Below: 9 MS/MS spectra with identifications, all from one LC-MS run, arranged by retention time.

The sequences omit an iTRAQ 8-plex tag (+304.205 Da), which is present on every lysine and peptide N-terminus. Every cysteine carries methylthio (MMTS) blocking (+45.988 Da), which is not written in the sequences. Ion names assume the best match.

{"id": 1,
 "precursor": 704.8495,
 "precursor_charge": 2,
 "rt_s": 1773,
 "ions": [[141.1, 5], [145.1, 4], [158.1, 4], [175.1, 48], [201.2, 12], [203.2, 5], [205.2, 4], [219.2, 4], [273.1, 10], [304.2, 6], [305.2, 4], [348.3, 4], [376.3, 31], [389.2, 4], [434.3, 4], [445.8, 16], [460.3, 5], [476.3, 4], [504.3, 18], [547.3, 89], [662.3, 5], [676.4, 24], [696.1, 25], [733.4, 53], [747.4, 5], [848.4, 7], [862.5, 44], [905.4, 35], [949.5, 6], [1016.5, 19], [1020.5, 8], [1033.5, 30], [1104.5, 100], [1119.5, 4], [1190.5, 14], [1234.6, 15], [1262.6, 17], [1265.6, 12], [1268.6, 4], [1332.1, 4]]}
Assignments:
y1: 175.1
y3: 389.2
y4: 460.3
y5: 547.3
y6: 662.3
y7: 733.4
y8: 848.4
y9: 905.4
y10: 1033.5
b1: 376.3
b2: 504.3
b4: 676.4
b5: 747.4
b6: 862.5
b7: 949.5
b8: 1020.5
b9: 1119.5
b10: 1234.6
y1-NH3: 158.1
y2-NH3: 273.1
y10-NH3: 1016.5
a1: 348.3
a2: 476.3
parent-H2O++: 696.1
Hits:
* AQGDADSAVDR (99%)
Precursor error: -3.7 ppm

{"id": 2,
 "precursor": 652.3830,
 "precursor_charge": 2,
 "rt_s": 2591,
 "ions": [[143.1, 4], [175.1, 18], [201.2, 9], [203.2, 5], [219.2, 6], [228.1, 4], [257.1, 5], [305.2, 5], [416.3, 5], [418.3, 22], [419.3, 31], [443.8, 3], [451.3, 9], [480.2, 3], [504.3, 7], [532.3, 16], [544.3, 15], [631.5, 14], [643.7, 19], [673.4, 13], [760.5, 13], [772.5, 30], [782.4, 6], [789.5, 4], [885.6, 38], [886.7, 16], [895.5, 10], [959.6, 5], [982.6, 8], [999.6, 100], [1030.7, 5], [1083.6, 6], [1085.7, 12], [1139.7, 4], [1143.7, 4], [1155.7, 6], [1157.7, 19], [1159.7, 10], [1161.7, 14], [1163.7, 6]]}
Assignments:
y1: 175.1
y4: 416.3
y5: 544.3
y6: 673.4
y7: 772.5
y8: 885.6
b1: 419.3
b2: 532.3
b3: 631.5
b4: 760.5
b6: 959.6
b7: 1030.7
y2-NH3: 257.1
a2: 504.3
parent-H2O++: 643.7
y8 M+1: 886.7
Hits:
* NIVEQAAVR (99%)
Precursor error: -3.7 ppm

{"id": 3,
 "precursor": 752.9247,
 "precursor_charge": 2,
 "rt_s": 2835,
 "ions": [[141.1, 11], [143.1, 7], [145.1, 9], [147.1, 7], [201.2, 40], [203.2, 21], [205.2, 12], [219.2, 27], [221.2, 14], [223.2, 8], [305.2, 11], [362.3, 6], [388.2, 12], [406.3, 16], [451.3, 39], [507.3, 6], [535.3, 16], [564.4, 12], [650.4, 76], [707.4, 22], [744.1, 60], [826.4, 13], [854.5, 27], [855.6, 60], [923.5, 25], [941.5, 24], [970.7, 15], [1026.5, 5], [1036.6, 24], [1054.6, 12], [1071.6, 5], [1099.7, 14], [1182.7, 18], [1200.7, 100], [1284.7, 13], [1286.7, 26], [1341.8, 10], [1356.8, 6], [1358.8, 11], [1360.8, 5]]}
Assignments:
y1: 451.3
y2: 564.4
y5: 855.6
y6: 970.7
y7: 1099.7
b1: 406.3
b2: 535.3
b3: 650.4
b4: 707.4
b5: 854.5
b6: 941.5
b7: 1054.6
b6-H2O: 923.5
b7-H2O: 1036.6
a2: 507.3
a5: 826.4
a7: 1026.5
parent-H2O++: 744.1
Hits:
* TEDGFSIK (99%)
Precursor error: -3.0 ppm

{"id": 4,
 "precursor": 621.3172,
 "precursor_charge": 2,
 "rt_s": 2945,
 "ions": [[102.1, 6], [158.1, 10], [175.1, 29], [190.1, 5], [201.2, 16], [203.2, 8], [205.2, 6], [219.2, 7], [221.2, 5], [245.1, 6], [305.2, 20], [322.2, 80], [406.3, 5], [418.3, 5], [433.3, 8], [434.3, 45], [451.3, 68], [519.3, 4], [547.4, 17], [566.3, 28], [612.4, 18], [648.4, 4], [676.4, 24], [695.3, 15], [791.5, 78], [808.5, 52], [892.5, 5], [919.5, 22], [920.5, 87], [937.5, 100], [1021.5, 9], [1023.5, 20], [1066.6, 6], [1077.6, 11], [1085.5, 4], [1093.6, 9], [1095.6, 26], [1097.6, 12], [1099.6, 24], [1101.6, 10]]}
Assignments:
y1: 175.1
y2: 322.2
y3: 451.3
y4: 566.3
y5: 695.3
y6: 808.5
b1: 434.3
b2: 547.4
b3: 676.4
b4: 791.5
b5: 920.5
y1-NH3: 158.1
y2-NH3: 305.2
y3-H2O: 433.3
a1: 406.3
a2: 519.3
a3: 648.4
a5: 892.5
parent-H2O++: 612.4
Hits:
* ELEDEFR (99%)
Precursor error: -3.5 ppm

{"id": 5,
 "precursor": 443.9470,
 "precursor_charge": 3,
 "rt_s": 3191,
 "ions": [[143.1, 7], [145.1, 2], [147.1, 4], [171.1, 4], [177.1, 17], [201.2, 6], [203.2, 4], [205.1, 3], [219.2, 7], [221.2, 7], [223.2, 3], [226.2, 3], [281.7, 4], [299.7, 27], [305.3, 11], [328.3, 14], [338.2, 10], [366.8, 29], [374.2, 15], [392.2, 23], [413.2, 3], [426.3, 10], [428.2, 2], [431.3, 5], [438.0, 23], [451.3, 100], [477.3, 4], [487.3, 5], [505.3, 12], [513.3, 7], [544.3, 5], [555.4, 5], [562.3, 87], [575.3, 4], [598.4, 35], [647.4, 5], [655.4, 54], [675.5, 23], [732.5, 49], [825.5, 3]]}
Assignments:
y1: 451.3
y1++: 226.2
y2: 598.4
y2++: 299.7
y3: 655.4
y3++: 328.3
y5: 825.5
y5++: 413.2
b1: 392.2
b2: 505.3
b3: 562.3
b4: 675.5
b4++: 338.2
b5: 732.5
b5++: 366.8
b2-H2O: 487.3
b3-H2O: 544.3
b6-H2O++: 431.3
a2: 477.3
parent-H2O+++: 438.0
Hits:
* SIGLGFK (99%)
Precursor error: -6.4 ppm

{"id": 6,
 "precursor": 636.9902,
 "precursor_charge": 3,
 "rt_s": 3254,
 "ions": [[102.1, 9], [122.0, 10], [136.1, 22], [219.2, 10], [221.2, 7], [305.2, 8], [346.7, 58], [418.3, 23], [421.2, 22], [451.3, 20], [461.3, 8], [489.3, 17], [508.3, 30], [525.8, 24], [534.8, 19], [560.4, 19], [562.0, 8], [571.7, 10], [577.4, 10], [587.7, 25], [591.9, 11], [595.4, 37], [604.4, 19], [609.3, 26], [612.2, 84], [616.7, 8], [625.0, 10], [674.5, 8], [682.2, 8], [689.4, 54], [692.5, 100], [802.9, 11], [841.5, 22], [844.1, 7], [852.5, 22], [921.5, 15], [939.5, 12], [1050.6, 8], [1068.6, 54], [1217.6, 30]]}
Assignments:
y1: 451.3
y2: 508.3
y3: 595.4
y4: 692.5
y4++: 346.7
y5: 841.5
y5++: 421.2
b1: 418.3
b2: 489.3
b3: 560.4
b4: 689.4
b5: 852.5
b6: 939.5
b7: 1068.6
b7++: 534.8
b8: 1217.6
b8++: 609.3
y3-H2O: 577.4
y4-H2O: 674.5
b6-H2O: 921.5
b7-H2O: 1050.6
b7-H2O++: 525.8
a2 or b6-H2O++: 461.3
imm. Y: 136.1
Hits:
* LAAEYSECPSGK (99%)
Precursor error: -5.0 ppm

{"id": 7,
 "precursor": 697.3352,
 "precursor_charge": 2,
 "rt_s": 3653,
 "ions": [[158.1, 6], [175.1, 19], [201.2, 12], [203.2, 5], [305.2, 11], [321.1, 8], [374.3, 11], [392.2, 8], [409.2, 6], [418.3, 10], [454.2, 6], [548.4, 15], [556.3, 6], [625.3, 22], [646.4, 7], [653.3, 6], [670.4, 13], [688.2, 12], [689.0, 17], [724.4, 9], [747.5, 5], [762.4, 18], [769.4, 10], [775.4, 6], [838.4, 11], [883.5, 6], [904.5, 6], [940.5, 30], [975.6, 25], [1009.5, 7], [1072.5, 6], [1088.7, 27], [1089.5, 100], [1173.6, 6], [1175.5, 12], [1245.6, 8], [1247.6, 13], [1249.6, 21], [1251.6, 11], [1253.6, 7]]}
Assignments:
y1: 175.1
y3: 409.2
y4: 556.3
y5: 670.4
y6: 769.4
y7: 883.5
y8: 940.5
b1: 454.2
b3: 625.3
b4: 724.4
b5: 838.4
b7: 1072.5
y1-NH3: 158.1
y2-NH3: 305.2
y3-NH3: 392.2
y5-NH3: 653.3
parent-H2O++: 688.2
Hits:
* CGNVNFSFR (99%)
Precursor error: -1.9 ppm

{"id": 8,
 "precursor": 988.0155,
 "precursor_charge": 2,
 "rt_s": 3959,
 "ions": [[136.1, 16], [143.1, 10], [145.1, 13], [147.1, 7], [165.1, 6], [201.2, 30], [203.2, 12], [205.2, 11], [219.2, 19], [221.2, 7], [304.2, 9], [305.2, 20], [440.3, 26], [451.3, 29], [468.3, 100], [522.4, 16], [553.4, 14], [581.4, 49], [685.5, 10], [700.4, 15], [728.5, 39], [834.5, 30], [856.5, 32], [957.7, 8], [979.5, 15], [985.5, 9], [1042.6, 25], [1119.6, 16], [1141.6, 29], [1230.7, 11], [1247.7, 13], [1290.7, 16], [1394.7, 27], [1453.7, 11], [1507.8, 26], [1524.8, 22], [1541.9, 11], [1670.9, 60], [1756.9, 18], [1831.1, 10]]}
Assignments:
y1: 451.3
y2: 522.4
y3: 685.5
y4: 834.5
y7: 1119.6
y8: 1247.7
y9: 1394.7
y10: 1507.8
b1: 468.3
b2: 581.4
b3: 728.5
b4: 856.5
b5: 985.5
b6: 1042.6
b7: 1141.6
b8: 1290.7
b9: 1453.7
b10: 1524.8
a1: 440.3
a2: 553.4
a3: 700.4
imm. Y: 136.1
Hits:
* YLFQEGVCYAK (99%)
Precursor error: -2.0 ppm

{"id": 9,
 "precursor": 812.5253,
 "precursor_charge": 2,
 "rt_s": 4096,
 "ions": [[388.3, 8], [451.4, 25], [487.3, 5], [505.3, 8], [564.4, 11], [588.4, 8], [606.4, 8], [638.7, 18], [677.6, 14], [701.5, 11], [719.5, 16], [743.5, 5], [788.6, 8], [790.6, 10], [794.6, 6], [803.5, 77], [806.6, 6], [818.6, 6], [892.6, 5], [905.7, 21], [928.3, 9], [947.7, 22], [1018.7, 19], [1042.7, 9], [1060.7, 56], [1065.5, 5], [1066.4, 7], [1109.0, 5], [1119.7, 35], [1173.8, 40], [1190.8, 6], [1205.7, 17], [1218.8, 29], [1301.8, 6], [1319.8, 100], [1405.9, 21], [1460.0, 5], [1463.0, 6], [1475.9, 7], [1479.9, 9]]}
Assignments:
y1: 451.4
y2: 564.4
y3: 677.6
y4: 806.6
y5: 905.7
y6: 1018.7
y7: 1119.7
y8: 1218.8
b2: 505.3
b3: 606.4
b4: 719.5
b5: 818.6
b6: 947.7
b7: 1060.7
b8: 1173.8
y4-H2O: 788.6
b2-H2O: 487.3
b3-H2O: 588.4
b4-H2O: 701.5
b7-H2O: 1042.7
a5: 790.6
parent-H2O++: 803.5
Hits:
* TVTIVELIK (99%)
Precursor error: -4.4 ppm

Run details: The sample was sourced from Vitis vinifera. The sample: strain: 41B embryogenic cell line; material: nuclei of embryogenic suspension cells; medium: half-strength MS medium with glycerol, maltose and naphthoxyacetic acid; extract: NaCl fraction (nucleosolic proteins); itraq mix: wild type (4 channels) and VvMSA-RNAi (4 channels). The digest was prepared with trypsin. Instrument = LTQ Orbitrap Velos. Fragment masses are of low resolution, good to about 0.5 m/z.